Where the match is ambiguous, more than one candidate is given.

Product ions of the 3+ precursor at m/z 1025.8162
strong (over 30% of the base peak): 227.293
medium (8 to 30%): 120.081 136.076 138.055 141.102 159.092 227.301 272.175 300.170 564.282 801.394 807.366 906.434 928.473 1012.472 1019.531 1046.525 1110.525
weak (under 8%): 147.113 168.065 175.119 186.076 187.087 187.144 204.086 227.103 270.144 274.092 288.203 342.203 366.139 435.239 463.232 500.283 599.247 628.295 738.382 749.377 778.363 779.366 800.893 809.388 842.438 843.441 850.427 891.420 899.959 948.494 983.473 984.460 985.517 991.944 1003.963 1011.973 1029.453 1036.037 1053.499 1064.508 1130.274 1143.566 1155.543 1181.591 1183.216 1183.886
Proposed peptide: LWYTLDRAPEAWDYGQGFVNEEM(ox)IR 99%
Modified residues: oxidation on M23; Theoretical neutral mass: 3074.4233 Da; Precursor error: +1.1 ppm; Cleavages seen: 13 of 24; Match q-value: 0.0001; Protein: NADH-cytochrome b5 reductase 3 (CYB5R3, P00387); Location: 235-259; Species: Homo sapiens; Precursor neutral mass: 3074.427 Da
Labelled peaks: 175.119 is y1, 288.203 is y2, 435.239 is y3, 807.366 is y6, 906.434 is y7, 1053.499 is y8, 1110.525 is y9, 300.170 is b2, 463.232 is b3, 564.282 is b4, 948.494 is b7, 1019.531 is b8, 809.388 is b13++, 1011.973 is b17++, 500.283 is y4-CH4SO, 842.438 is y7-CH4SO, 1046.525 is y9-CH4SO, 272.175 is a2, 599.247 is PEAWD internal, 120.081 is F immonium, 136.076 is Y immonium, 159.092 is W immonium, 843.441 is y7-CH4SO isotope, 1012.472 is b17++ isotope

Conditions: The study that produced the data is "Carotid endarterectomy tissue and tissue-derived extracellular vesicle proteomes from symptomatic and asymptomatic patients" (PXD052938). This one is from Homo sapiens. Peptides were produced with trypsin as the protease. The spectra come from Orbitrap Exploris 480, and fragmentation was by HCD.